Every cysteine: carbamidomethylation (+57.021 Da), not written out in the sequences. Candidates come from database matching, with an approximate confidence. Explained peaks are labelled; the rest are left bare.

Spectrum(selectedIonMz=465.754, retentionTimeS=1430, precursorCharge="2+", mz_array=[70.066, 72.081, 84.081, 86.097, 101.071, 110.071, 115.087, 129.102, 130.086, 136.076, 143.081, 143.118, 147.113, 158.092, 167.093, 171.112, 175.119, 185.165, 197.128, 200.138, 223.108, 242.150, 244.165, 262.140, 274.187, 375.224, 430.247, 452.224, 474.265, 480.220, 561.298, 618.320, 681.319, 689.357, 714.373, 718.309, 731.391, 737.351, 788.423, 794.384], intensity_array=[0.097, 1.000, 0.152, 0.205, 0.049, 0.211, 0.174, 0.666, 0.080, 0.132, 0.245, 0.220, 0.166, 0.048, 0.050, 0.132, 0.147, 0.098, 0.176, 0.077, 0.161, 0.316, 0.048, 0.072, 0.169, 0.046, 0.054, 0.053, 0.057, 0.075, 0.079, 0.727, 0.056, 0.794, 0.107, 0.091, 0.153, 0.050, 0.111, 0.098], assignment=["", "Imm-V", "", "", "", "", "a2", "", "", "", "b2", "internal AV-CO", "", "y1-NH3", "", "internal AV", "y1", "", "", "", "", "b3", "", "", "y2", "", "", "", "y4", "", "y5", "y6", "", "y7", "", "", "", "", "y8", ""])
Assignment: AAVAGSAEVR (very strong, 99%)
Mods: none; Molecular formula: C38H67N13O14; Calculated monoisotopic mass: 929.4930 Da; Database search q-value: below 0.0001; Measured neutral mass: 929.493 Da

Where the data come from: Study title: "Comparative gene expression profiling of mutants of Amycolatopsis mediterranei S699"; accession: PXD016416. Sampled organism(s): Amycolatopsis mediterranei S699. The sample: material: cells. Cleaved with trypsin. Instrument | Q Exactive.